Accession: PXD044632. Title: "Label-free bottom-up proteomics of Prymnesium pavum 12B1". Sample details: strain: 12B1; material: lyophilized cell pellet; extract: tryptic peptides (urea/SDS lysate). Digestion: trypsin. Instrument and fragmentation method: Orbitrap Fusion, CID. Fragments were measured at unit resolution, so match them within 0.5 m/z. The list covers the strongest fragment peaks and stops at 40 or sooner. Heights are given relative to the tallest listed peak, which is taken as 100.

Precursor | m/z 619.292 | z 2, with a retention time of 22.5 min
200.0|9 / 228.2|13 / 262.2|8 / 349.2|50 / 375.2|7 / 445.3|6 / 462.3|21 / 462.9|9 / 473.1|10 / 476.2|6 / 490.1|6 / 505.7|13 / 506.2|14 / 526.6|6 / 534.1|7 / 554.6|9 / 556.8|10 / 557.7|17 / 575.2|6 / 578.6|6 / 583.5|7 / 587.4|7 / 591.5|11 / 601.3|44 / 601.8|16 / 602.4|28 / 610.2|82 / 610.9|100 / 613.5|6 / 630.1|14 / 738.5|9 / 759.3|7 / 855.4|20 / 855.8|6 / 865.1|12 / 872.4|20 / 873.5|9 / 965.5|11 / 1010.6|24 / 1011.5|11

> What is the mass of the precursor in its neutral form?
In daltons, 1236.569, from (m/z − 1.00728) × 2.

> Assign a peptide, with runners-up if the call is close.
- QVSGQM(+15.99)EISSR [0.99]

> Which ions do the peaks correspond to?
262.2 (y2), 349.2 (y3), 462.3 (y4), 591.5 (y5), 738.5 (y6), 1010.6 (y9), 505.7 (y9 2+), 228.2 (b2), 445.3 (y4-NH3), 759.3 (b7-NH3), 872.4 (b8-NH3), 200.0 (a2), 610.2 (precursor-H2O 2+), 873.5 (b8-NH3 iso1), 1011.5 (y9 iso1)

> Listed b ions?
b2.